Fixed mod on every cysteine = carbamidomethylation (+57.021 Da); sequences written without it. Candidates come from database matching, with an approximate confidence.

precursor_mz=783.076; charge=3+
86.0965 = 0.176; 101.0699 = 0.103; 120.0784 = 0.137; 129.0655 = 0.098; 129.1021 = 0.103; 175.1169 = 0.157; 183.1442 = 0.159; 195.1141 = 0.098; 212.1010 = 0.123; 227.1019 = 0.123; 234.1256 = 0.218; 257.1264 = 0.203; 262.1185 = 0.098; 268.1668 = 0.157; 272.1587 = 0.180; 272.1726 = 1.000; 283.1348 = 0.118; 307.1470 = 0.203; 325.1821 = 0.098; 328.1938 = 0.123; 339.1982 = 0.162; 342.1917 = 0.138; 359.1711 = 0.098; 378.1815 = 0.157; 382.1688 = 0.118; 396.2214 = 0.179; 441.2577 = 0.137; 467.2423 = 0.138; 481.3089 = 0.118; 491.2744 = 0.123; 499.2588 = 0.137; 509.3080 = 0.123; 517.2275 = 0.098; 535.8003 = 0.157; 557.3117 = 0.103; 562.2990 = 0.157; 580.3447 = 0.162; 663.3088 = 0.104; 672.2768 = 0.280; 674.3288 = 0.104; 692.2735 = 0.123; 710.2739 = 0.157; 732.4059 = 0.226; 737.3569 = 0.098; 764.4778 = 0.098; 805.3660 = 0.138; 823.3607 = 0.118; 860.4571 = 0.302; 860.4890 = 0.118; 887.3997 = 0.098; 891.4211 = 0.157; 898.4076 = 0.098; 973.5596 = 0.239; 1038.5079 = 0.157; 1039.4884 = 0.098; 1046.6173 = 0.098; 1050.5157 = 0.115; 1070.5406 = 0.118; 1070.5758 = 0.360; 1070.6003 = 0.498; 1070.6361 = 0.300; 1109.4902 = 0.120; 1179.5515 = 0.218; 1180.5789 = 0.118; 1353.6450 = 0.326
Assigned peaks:
ion	m/z
y11	1070.6003
y9	860.4571
y10	973.5596
y7	732.4059
a2	234.1256
int. GAQ	257.1264
y2	307.1470
int. AQVP	396.2214
imm(L/I)	86.0965
y3	378.1815
int. PLG	268.1668
y11(2+)	535.8003
y5	562.2990
b8-H2O	805.3660
imm(F)	120.0784
y4	491.2744
int. PLGAGI	509.3080
b7-H2O	692.2735
b8	823.3607
b11	1050.5157
imm(Q)	101.0699
y1-H2O	129.1021
b2	262.1185
Sequence: NFYGGNGIVGAQVPLGAGIALACK (90%)
Modifications: only the fixed ones | Chemical formula: C105H167N29O30S | Calculated monoisotopic mass: 2346.2154 Da | Organism: Homo sapiens | Order not fixed by the main ion series: N1-F2, Y3-I8, V9-A11, Q12-V13, G16-A17, G18-I19, C23-K24

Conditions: The material is from Homo sapiens. Sample conditions: strain: induced pluripotent stem cell line 606A1, passage 46; material: cell lysate. Digestion was done with trypsin. What were the spectra measured on? TripleTOF 5600.